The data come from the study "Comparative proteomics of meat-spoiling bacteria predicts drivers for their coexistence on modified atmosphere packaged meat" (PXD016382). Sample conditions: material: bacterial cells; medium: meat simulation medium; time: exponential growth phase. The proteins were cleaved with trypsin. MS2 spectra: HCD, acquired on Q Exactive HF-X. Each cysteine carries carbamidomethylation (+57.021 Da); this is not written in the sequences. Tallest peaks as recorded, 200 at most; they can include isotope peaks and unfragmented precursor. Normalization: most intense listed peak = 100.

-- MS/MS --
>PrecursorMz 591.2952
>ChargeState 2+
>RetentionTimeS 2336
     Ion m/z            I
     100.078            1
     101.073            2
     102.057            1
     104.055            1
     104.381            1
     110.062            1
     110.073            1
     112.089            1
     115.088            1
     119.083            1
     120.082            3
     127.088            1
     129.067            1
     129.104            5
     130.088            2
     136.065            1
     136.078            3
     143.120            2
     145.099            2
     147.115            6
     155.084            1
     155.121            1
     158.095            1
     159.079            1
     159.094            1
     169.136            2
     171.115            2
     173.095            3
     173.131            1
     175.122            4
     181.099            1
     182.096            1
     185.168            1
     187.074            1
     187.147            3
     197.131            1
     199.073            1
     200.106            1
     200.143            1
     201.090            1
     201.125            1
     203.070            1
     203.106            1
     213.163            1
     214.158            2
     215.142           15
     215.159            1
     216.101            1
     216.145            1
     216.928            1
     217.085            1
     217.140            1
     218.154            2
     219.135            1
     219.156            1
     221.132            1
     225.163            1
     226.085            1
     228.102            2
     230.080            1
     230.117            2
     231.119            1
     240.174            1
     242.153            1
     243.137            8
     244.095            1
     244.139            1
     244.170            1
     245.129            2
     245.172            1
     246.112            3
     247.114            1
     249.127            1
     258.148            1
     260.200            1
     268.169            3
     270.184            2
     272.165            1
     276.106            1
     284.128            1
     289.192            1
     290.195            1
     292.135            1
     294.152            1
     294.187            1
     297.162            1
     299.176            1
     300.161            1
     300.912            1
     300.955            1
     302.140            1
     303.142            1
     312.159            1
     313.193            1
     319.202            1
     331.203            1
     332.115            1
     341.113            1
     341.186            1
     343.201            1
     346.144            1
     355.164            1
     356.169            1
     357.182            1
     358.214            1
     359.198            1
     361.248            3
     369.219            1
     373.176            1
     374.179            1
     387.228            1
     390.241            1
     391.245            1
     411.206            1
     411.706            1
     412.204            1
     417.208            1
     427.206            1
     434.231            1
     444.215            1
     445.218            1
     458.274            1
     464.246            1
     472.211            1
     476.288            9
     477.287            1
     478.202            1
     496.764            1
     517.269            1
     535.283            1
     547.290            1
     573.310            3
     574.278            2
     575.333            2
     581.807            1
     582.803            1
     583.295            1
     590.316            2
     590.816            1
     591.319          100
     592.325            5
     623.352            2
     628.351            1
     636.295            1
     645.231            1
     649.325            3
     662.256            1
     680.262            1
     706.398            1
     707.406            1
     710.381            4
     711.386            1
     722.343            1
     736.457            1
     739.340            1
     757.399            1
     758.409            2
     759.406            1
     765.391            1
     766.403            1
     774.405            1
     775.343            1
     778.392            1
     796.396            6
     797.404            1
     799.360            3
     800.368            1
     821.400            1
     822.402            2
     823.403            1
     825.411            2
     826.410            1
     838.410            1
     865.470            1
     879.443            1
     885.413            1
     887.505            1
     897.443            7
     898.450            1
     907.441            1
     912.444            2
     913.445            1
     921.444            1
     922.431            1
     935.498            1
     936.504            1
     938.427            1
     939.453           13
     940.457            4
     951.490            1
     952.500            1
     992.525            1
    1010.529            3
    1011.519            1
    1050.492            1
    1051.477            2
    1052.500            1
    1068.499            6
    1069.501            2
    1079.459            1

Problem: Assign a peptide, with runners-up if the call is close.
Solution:
1. IENDSFDTIK (confidence 0.99)

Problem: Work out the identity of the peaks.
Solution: 102.06: imm(E) | 120.08: imm(F) | 129.10: y1-H2O+ | 130.09: y1-NH3+ | 147.12: y1+ | 215.14: a2+ | 216.15: a2+ 13C | 243.14: b2+ | 244.14: b2+ 13C | 260.20: y2+ | 357.18: b3+ | 361.25: y3+ | 444.22: a4+ | 472.21: b4+ | 623.35: y5+ | 710.38: y6+ | 711.39: y6+ 13C | 825.41: y7+ | 826.41: y7+ 13C | 921.44: y8-H2O+ | 922.43: y8-NH3+ | 939.45: y8+ | 940.46: y8+ 13C | 1050.49: y9-H2O+ | 1051.48: y9-NH3+ | 1068.50: y9+ | 1069.50: y9+ 13C
Apparently also in the isolation window: QAVYFDTPDK, 2+, precursor 592.29. Ions: 200.11: b2+ | 299.18: b3+ | 359.20: y3+ | 722.34: y6+ | 885.41: y7+